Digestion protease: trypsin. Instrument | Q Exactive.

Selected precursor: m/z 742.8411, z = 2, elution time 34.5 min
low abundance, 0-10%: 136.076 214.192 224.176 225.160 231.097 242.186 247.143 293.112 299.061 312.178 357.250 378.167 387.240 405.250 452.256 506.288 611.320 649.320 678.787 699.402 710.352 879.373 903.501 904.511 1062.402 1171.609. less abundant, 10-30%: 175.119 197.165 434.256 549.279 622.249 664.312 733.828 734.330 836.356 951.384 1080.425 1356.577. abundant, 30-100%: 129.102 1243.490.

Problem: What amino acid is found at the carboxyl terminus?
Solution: Arginine, symbol R.

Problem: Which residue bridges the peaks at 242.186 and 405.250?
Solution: The difference is 163.064, which corresponds to tyrosine (Y), residue mass 163.063.

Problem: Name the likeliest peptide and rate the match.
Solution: KIYEDGDDDMKR [0.99]

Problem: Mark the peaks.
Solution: {"immonium Y": 136.076, "y1": 175.119, "a2": 214.192, "b2-H2O": 224.176, "b2-NH3": 225.160, "b2": 242.186, "int(YE)": 293.112, "b3-H2O": 387.240, "b3": 405.250, "y3": 434.256, "y4": 549.279, "y10++": 622.249, "b5": 649.320, "y5": 664.312, "y11++": 678.787, "parent-H2O++": 733.828, "parent-NH3++": 734.330, "y7": 836.356, "y8": 951.384, "y9": 1080.425, "y10": 1243.490, "y11": 1356.577}

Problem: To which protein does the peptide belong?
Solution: Calcyclin-binding protein (CACYBP, Q9HB71, Homo sapiens), residues 197 to 208 (other genes whose proteins hold it: 1).

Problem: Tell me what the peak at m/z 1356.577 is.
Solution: Ion: y11. m/z: 1356.577. Corresponds to the last 11 residues (IYEDGDDDMKR), charge 1+.